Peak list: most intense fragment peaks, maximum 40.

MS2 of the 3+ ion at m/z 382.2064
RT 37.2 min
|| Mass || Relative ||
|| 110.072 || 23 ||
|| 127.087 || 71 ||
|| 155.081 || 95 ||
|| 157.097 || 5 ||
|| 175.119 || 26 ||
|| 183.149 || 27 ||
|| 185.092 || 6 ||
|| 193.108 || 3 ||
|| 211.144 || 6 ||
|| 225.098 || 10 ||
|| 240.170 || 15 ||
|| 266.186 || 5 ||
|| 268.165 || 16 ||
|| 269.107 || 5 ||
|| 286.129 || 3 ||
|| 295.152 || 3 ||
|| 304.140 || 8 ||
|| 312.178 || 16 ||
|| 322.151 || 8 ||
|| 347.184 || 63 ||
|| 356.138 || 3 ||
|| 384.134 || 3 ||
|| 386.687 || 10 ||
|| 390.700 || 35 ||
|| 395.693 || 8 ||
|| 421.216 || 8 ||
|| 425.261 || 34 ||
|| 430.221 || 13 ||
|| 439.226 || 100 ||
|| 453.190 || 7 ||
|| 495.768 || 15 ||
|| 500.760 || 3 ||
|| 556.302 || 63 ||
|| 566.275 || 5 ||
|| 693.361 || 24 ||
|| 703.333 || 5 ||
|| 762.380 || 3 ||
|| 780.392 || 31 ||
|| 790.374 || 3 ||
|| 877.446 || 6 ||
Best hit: GPIPSHMIHR (near certain, 99%)
Modifications: none
Theoretical neutral mass: 1143.5971 Da
Mass error: +0.2 ppm
Cleavages seen: 8 of 9
Taxon: Homo sapiens
Stretches of unproven order: G1-P2
Peak assignments:
110.072	H immonium
127.087	a2
155.081	b2
157.097	internal PS-28
175.119	y1
183.149	internal PI-28
185.092	internal PS
211.144	internal PI
225.098	internal SH
240.170	a3
268.165	b3
269.107	internal HM
295.152	y2-17
304.140	internal PSH-18
312.178	y2
322.151	internal PSH
347.184	y5^2+
356.138	internal SHM
390.700	y6^2+
425.261	y3
430.221	y7-18^2+
439.226	y7^2+
453.190	internal PSHM
495.768	y8^2+
556.302	y4
566.275	internal PSHMI
693.361	y5
703.333	internal PSHMIH
762.380	y6-18
780.392	y6
877.446	y7

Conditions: The sample was taken from Homo sapiens. The experiment used HCD for fragmentation.